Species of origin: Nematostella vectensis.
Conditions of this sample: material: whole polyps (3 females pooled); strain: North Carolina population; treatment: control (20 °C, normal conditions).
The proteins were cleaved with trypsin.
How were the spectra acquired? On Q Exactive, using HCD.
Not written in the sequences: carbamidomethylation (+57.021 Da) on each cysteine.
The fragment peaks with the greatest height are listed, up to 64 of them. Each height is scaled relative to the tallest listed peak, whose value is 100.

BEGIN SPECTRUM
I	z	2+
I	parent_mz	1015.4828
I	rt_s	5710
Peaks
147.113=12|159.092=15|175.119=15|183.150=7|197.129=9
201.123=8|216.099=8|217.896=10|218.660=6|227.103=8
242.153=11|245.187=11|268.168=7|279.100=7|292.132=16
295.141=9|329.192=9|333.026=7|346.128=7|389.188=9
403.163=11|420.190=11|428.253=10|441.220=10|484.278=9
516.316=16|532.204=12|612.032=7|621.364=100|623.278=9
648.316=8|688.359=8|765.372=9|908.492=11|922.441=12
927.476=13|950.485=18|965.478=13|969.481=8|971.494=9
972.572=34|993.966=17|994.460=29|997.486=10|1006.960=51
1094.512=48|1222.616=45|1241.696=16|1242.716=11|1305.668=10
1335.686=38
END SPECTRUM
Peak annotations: immonium W at 159.092, y1 at 175.119, internal TDE at 346.128, b3 at 403.163, y4 at 516.316, b4 at 532.204, y6 at 688.359, y15(2+) at 922.441, y8 at 965.478, p-NH3(2+) at 1006.960, y9 at 1094.512, y10 at 1222.616, y11 at 1335.686
Peptide: WTDEYLKENYGDLEVR
Assignment confidence: 99%
Formula: C91H132N22O31 | Monoisotopic mass: 2028.9429 Da | Error: +4.0 ppm | Explained intensity: 36% | Cleavages seen: 10 of 15 | Observed mass: 2028.951 Da